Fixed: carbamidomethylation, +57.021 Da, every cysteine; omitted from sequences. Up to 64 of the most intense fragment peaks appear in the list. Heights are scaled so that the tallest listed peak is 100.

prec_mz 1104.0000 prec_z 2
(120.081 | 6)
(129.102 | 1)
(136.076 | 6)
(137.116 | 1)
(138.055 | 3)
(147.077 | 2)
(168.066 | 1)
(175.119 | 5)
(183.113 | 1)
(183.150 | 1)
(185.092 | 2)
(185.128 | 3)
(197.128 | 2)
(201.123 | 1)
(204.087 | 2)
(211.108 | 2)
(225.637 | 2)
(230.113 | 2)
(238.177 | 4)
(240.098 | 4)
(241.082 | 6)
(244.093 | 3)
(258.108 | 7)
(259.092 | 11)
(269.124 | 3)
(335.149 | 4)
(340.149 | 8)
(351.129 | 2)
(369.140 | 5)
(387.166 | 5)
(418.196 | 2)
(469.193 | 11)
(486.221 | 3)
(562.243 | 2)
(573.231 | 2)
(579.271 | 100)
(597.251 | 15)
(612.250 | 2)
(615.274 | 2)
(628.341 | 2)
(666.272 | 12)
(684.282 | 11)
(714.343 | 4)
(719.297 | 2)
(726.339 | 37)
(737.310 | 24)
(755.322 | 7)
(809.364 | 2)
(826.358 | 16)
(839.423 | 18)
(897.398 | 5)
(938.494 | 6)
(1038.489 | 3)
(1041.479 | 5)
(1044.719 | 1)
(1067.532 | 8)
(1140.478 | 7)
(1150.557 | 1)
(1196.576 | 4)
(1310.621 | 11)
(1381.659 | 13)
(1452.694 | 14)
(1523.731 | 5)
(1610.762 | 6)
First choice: (-17.03)-QVEEQSAAANEEVLFPFCR [99%]
Elemental formula: C96H143N25O33S; Matched intensity: 84%; Taxon: Homo sapiens; Precursor neutral mass: 2205.985 Da
Interpreted peaks:
(120.081 | 6) = immonium F
(129.102 | 1) = ?
(136.076 | 6) = ?
(137.116 | 1) = ?
(138.055 | 3) = ?
(147.077 | 2) = ?
(168.066 | 1) = ?
(175.119 | 5) = y1
(183.113 | 1) = a2
(183.150 | 1) = ?
(185.092 | 2) = ?
(185.128 | 3) = ?
(197.128 | 2) = ?
(201.123 | 1) = ?
(204.087 | 2) = ?
(211.108 | 2) = b2
(225.637 | 2) = ?
(230.113 | 2) = internal SAA
(238.177 | 4) = ?
(240.098 | 4) = internal EQ-H2O
(241.082 | 6) = internal EE-H2O
(244.093 | 3) = internal NE
(258.108 | 7) = internal EQ
(259.092 | 11) = internal EE
(269.124 | 3) = ?
(335.149 | 4) = y2
(340.149 | 8) = b3
(351.129 | 2) = ?
(369.140 | 5) = ?
(387.166 | 5) = ?
(418.196 | 2) = ?
(469.193 | 11) = b4
(486.221 | 3) = internal VEEQ
(562.243 | 2) = y4-NH3
(573.231 | 2) = ?
(579.271 | 100) = y4
(597.251 | 15) = b5
(612.250 | 2) = ?
(615.274 | 2) = ?
(628.341 | 2) = ?
(666.272 | 12) = b6-H2O
(684.282 | 11) = b6
(714.343 | 4) = ?
(719.297 | 2) = ?
(726.339 | 37) = y5
(737.310 | 24) = b7-H2O
(755.322 | 7) = b7
(809.364 | 2) = ?
(826.358 | 16) = b8
(839.423 | 18) = y6
(897.398 | 5) = b9
(938.494 | 6) = y7
(1038.489 | 3) = ?
(1041.479 | 5) = ?
(1044.719 | 1) = ?
(1067.532 | 8) = y8
(1140.478 | 7) = b11
(1150.557 | 1) = ?
(1196.576 | 4) = y9
(1310.621 | 11) = y10
(1381.659 | 13) = y11
(1452.694 | 14) = y12
(1523.731 | 5) = y13
(1610.762 | 6) = y14

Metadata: The biological material was derived from Homo sapiens. Conditions of this sample: strain: RPE-1; material: cells; time: 2 h chase. Protease for the digest: trypsin. Fragmentation: HCD.